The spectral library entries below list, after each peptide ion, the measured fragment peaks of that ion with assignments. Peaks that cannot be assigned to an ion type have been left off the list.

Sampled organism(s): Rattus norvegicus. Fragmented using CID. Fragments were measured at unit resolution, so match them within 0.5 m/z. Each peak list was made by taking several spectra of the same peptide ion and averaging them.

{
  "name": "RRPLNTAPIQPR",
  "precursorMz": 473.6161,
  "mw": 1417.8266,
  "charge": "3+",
  "mz": [175.10,254.20,255.10,272.30,369.60,400.30,405.40,506.30,510.50,513.40,574.60,610.40,611.40,620.40,632.10,782.50],
  "rel": [51,46,124,79,208,102,292,55,240,74,922,1000,287,63,145,88],
  "assignment": ["y1","y2-H2O","y2-NH3","y2","b6^2","y3","b7^2","b4-NH3","b9^2","y4","b10^2","y5","y5 13C","b5-NH3","y11^2","y7"]
}
Est. probability: 99%

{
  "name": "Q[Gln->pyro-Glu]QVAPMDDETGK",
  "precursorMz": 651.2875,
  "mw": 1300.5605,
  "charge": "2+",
  "mz": [239.90,311.10,339.10,382.00,410.10,411.10,638.40,643.00,874.30,875.40,892.30,893.40,963.30,1098.40],
  "rel": [39,37,221,22,371,40,34,117,25,16,1000,280,88,11],
  "assignment": ["b2","a3","b3","a4","b4","b4 13C","b6","precursor-NH3^2","y8-H2O","y8-H2O 13C","y8","y8 13C","y9","b10"]
}
Est. probability: 99%